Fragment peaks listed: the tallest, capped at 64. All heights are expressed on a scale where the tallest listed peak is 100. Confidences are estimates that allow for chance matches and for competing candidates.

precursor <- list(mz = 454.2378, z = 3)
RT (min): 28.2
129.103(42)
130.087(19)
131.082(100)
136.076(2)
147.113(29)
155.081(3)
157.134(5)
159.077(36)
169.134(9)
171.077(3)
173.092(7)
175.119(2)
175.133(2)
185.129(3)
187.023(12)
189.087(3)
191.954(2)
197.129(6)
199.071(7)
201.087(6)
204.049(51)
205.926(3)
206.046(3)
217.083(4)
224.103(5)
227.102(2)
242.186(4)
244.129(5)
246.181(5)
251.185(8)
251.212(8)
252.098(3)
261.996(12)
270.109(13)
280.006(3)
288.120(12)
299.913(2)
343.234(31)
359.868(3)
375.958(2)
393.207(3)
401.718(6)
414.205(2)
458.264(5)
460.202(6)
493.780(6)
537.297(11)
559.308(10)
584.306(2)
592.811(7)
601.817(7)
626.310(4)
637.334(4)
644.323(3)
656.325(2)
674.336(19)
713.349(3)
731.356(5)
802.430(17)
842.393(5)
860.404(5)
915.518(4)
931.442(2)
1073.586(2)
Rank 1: SAESALKDSQ(+0.98)PVK (prob. 0.98)
PTMs: deamidation on Q10 | Formula: C57H97N15O23 | Monoisotopic mass: 1359.6882 Da | Precursor error: +2.5 ppm | Matched intensity: 74% | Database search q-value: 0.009 | Measured neutral mass: 1359.692 Da | Residues the ladder does not order: S9-Q10
What each peak is: 129.103 is y1-H2O | 130.087 is y1-NH3 | 131.082 is a2 | 147.113 is y1 | 157.134 is internal AL-CO | 159.077 is b2 | 169.134 is internal PV-CO | 173.092 is internal AE-CO | 185.129 is internal AL | 189.087 is internal ES-CO | 197.129 is internal PV | 199.071 is internal ES-H2O | 201.087 is internal AE | 217.083 is internal ES | 227.102 is internal Q(+0.98)P | 242.186 is internal LK | 244.129 is internal KD | 246.181 is y2 | 270.109 is b3-H2O | 288.120 is b3 | 343.234 is y3 | 393.207 is y7-NH3++ | 401.718 is y7++ | 458.264 is y8++ | 460.202 is internal KDSQ(+0.98) | 493.780 is y9++ | 537.297 is y10++ | 559.308 is y5 | 592.811 is y11-H2O++ | 601.817 is y11++ | 637.334 is y12++ | 656.325 is y6-H2O | 674.336 is y6 | 802.430 is y7 | 915.518 is y8 | 1073.586 is y10

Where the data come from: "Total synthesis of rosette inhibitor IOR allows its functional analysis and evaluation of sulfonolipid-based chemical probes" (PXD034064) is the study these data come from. The digest was prepared with trypsin.